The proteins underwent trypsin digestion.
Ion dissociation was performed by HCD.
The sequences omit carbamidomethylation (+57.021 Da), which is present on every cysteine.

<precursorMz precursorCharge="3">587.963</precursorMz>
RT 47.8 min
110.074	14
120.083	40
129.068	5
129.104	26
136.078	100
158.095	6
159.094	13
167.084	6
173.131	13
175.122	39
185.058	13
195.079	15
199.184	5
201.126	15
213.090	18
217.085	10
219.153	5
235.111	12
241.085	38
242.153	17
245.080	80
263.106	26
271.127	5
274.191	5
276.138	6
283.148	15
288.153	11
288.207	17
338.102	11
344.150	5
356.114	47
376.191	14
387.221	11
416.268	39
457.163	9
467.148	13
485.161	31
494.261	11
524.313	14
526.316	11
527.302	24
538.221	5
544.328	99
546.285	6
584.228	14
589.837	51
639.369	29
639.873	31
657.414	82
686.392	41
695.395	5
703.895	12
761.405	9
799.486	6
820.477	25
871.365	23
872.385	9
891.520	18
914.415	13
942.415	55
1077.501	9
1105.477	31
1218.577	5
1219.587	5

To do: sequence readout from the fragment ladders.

The neutral mass calculated from the precursor m/z 587.963 and charge 3+ is 1760.867 Da.

Stepping through the y ions from the C-terminus, beginning from water plus a proton (19.018):
y1 175.122: +156.104 = R
y2 288.207: +113.085 = L/I
y3 416.268: +128.061 = Q
y4 544.328: +128.060 = Q
y5 657.414: +113.086 = L/I
y6 820.477: +163.063 = Y
y7 891.520: +71.043 = A
From the last y ion to the intact peptide (MH+): 870.35 = residues left unassigned

The b ladder begins at 1.007 (a proton) and is read from the N-terminus:
b(n) 241.085: +240.078 = residues left unassigned
b(n) 356.114: +115.029 = D
b(n) 485.161: +129.047 = E
b(n) 584.228: +99.067 = V
b(n) 942.415: +358.187 = residues left unassigned
b(n) 1105.477: +163.062 = Y

b 584.228 plus y 891.520 differs from the neutral mass plus two protons by 287.13 = perhaps M + R, or T + W (order unknown)

Combined: <240.078>DEV<287.13>AYLQQLR. These steps give only the mass of each gap. Any L could be I.

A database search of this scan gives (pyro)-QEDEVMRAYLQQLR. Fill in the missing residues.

(pyro)-QE accounts for the 240.078 gap (calc. 240.075).
MR accounts for the 287.13 gap (calc. 287.142).
Total: 1760.852 Da calculated, 1760.867 Da from the precursor.

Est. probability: 0.99
Fragment matches:
136.078  immonium Y
544.328  y4
657.414  y5
245.080  int(ED)
942.415  b8
589.837  y9++
356.114  b3
416.268  y3
175.122  y1
241.085  b2
639.873  y10++ iso1
1105.477  b9
485.161  b4
639.369  y10++
820.477  y6
527.302  y4-NH3
891.520  y7
213.090  a2
242.153  int(LQ)
288.207  y2
524.313  y8++
584.228  b5
914.415  a8
467.148  b4-H2O
703.895  y11++
235.111  int(AY)
288.153  int(MR)
526.316  y4-H2O
338.102  b3-H2O
387.221  int(VMR)
217.085  int(ED-CO)
457.163  a4
761.405  y12++
158.095  y1-NH3
344.150  int(DEV)